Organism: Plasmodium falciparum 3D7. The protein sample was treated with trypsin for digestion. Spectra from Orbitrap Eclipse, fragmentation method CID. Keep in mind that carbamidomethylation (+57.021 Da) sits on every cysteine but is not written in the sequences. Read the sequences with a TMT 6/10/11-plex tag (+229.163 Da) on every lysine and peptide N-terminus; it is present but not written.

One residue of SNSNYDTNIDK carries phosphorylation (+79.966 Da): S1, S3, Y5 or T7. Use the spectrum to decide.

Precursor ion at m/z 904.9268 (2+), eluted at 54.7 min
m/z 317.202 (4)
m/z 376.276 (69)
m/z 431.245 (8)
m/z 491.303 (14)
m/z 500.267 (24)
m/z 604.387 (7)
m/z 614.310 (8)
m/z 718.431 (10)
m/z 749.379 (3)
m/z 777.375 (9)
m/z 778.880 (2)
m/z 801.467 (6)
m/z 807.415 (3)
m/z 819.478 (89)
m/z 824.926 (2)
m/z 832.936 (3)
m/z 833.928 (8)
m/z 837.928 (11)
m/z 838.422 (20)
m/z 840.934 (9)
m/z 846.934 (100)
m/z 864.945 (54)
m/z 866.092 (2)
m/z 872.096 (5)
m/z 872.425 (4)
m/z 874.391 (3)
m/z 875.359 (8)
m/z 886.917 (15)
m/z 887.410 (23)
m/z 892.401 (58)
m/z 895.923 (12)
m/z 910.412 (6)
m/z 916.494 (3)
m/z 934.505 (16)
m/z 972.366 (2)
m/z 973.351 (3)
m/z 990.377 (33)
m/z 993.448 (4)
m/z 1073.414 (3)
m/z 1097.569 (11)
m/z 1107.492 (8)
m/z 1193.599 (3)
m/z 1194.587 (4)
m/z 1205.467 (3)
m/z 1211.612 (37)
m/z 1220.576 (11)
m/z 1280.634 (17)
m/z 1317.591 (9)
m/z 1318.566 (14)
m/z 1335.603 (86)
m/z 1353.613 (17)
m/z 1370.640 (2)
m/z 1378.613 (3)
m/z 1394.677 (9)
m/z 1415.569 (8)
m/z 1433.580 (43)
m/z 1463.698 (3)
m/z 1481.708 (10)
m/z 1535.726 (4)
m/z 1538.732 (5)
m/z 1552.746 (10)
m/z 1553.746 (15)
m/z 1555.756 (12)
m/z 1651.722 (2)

Assigned site S3: SNS(ph)NYDTNIDK. Supporting ion data: b1+ at 317.202, b2+ at 431.245 and y9+ at 1378.613. Fit: S3, not S1. Agreement with y7+ at 1097.569 and y8+ at 1211.612 is found for S3 but not for Y5. Ion evidence (y5+ at 819.478, b6+ at 990.377 and y8+ at 1211.612) fits S3, not T7.

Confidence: high, 99%
Annotation:
- b1+, 317.202
- y1+, 376.276
- b2+, 431.245
- y2+, 491.303
- b3-H3PO4+, 500.267
- y3+, 604.387
- b4-H3PO4+, 614.310
- y4+, 718.431
- b5-H3PO4+, 777.375
- y5-H2O+, 801.467
- y5+, 819.478
- b5+, 875.359
- b6-H3PO4+, 892.401
- precursor-H2O++, 895.923
- y6-H2O+, 916.494
- y6+, 934.505
- b6-H2O+, 972.366
- b6-NH3+, 973.351
- b6+, 990.377
- b7-H3PO4+, 993.448
- b7-H2O+, 1073.414
- y7+, 1097.569
- b8-H3PO4+, 1107.492
- y8-H2O+, 1193.599
- y8-NH3+, 1194.587
- b8+, 1205.467
- y8+, 1211.612
- b9-H3PO4+, 1220.576
- y9-H3PO4+, 1280.634
- b10-H3PO4+, 1335.603
- y9+, 1378.613
- y10-H3PO4+, 1394.677
- b10-H2O+, 1415.569
- b10+, 1433.580